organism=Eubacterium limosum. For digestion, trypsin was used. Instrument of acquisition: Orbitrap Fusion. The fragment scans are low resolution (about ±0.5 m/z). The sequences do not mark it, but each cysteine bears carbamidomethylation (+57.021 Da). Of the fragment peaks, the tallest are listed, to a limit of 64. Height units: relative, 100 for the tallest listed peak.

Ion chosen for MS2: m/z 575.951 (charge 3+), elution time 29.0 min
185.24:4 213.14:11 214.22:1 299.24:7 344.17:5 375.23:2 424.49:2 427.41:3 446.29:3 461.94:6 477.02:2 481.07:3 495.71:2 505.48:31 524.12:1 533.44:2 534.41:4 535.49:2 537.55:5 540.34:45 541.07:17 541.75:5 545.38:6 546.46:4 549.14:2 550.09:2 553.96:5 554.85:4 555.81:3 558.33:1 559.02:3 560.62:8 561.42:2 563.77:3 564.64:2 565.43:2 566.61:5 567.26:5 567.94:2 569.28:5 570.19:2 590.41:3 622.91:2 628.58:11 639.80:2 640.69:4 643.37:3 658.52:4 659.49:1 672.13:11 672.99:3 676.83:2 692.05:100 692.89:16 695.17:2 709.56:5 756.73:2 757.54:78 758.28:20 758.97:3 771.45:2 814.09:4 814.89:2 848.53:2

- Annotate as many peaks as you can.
  541.07	y_8++
643.37	y_10++ +GF
692.05	y_11++ +P
757.54	y_12++ +M
505.48	y_12+++
814.09	y_13++ +L
213.14	b_2 +VL
344.17	b_3 +M
758.28	b_7
567.26	y_4-H2O

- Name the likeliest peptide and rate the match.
  VLMPGFIDMHCHLR
ID confidence: confident
Next best: nothing close

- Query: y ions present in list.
  y8, y10, y11, y12 and y13.